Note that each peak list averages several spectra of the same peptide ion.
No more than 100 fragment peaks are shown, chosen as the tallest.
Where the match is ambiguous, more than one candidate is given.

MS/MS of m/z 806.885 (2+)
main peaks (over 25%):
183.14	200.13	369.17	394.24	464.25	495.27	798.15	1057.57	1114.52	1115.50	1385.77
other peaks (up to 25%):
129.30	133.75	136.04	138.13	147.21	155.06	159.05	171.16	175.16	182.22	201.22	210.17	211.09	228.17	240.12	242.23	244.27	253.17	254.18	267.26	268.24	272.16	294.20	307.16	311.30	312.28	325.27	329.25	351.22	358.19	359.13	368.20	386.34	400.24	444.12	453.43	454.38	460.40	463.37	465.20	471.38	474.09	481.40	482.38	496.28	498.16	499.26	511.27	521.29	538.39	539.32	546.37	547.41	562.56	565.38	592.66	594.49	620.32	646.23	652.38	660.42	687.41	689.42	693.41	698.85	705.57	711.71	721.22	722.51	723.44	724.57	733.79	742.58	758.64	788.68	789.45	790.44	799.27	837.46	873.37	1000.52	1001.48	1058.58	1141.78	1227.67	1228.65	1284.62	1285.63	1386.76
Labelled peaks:
y1 +K	147.21
y2 +C(cam)	307.16
y3 +S	394.24
y4 +T	495.27
y6 +QV	722.51
y7 +D	837.46
y8 +Y	1000.52
y9 +G	1057.57
y10 +G	1114.52
y11 +L	1227.67
y12 +G	1284.62
y13 +T	1385.77
y13++	693.41
b2 +QV	228.17
b3 +T	329.25
b4 +G	386.34
b5 +L	499.26
b2-H2O	210.17
b3-H2O	311.30
b3-NH3	312.28
b4-H2O	368.20
b4-NH3	369.17
b5-H2O	481.40
b6-H2O	538.39
b6-NH3	539.32
b9-H2O	873.37
a2	200.13
a4	358.19
a5	471.38
precursor-H2O++	798.15
Imm-Y	136.04
y4 M+1	496.28
y6 M+1	723.44
y9 M+1	1058.58
y10 M+1	1115.50
y11 M+1	1228.65
y12 M+1	1285.63
y13 M+1	1386.76
Possible identities: {"QVTGLGGYDQVTSC(cam)K": "very strong"}
Calculated mass: 1611.7563 Da
Intensity explained: 57%
Cleavages seen: 12 of 14
Residues the ladder does not order: Q1-V2, Q10-V11

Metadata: Sampled organism(s): Zea mays. Precursors were fragmented using HCD. Low-resolution MS/MS; allow 0.5 m/z on fragment masses.